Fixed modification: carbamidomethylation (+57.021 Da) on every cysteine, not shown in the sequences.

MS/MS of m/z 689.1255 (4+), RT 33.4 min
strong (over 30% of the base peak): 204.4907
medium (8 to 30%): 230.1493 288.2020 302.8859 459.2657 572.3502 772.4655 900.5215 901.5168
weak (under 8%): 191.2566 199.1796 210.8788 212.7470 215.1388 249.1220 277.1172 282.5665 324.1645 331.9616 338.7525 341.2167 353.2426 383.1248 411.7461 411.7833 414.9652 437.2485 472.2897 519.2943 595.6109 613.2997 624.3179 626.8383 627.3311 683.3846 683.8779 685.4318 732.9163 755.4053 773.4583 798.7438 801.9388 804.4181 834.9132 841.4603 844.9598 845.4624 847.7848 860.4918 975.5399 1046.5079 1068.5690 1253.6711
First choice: ITKFENAFLSHVISQHQSLLGNIR picked at isotope +1
ID confidence: medium
Close rivals: ITKFENAFLSHVISQ[Deamidated]HQSLLGNIR - very low
Either deamidation, or the instrument picked a heavier isotope.
Protein's organism: Mus musculus
Measured neutral mass: 2752.473 Da (M+1 peak)
Annotated peaks under the best match: 215.1388 is b2; 288.2020 is y2; 324.1645 is int SHV; 437.2485 is int LSHV; 459.2657 is y4; 472.2897 is b4-H2O; 519.2943 is y9 2+; 572.3502 is y5; 626.8383 is y11 2+; 683.3846 is y12 2+; 685.4318 is y6; 732.9163 is y13 2+; 772.4655 is y7; 804.4181 is b7; 844.9598 is y15 2+; 845.4624 is y15 2+ isotope; 900.5215 is y8; 901.5168 is y8 isotope

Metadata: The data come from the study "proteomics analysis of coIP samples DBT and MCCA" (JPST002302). Sample organism: Mus musculus. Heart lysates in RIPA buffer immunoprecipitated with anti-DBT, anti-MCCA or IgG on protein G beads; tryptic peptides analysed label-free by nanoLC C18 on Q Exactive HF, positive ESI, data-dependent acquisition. Sample conditions: genotype: wild type; treatment: IgG control pull-down. For digestion, trypsin was used. Fragment ions were generated by HCD.